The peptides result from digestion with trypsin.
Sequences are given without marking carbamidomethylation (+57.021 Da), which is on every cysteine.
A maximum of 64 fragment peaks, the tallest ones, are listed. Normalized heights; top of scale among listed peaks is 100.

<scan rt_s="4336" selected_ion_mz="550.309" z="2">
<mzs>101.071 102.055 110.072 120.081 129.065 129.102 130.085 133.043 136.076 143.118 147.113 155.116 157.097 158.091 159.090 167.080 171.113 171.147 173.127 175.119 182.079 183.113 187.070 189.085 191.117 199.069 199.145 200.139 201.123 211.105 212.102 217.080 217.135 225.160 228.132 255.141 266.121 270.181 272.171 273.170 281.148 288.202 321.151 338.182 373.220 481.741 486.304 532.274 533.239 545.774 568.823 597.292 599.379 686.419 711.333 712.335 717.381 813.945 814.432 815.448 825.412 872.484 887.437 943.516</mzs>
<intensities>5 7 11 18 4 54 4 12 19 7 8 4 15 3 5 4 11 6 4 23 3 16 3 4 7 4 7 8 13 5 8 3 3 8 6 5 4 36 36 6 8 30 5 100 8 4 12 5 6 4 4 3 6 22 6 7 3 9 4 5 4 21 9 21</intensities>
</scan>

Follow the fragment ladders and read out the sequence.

Neutral precursor mass: 1098.603 Da, from m/z 550.309 at charge 2+.

For the y series, read from the C-terminus and start from water plus a proton (19.018):
y1 175.119: +156.101 = R
y2 272.171: +97.052 = P
y3 373.220: +101.049 = T
y4 486.304: +113.084 = L/I
y5 599.379: +113.075 = L/I
y6 686.419: +87.040 = S
y? 872.484: +186.065 = a gap, perhaps W, or A + D, or E + G
y? 943.516: +71.032 = A
From the final y ion to the full peptide (MH+): 156.09 = a gap, perhaps R, or G + V

b series | from N-terminus | start H+ (1.007):
b? 157.097: +156.090 = a gap, perhaps R, or G + V
b? 228.132: +71.035 = A

Putting the steps together: [gap 156.090]A[gap 186.065]SLLTPR. This is not a full sequence. Leu and Ile weigh the same, so both are written L.

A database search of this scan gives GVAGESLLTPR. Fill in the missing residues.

Gap 156.090 -> GV (156.090)
Gap 186.065 -> GE (186.064)
The peptide's calculated mass is 1098.603 Da.

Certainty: confident
Fragment matches: Imm-E (102.055), a2 (129.102), b2 (157.097), y1-NH3 (158.091), y1 (175.119), a3 (200.139), b3 (228.132), y2-NH3 (255.141), y2 (272.171), y3 (373.220), y4 (486.304), y5 (599.379), y6 (686.419), y8 (872.484), y9 (943.516)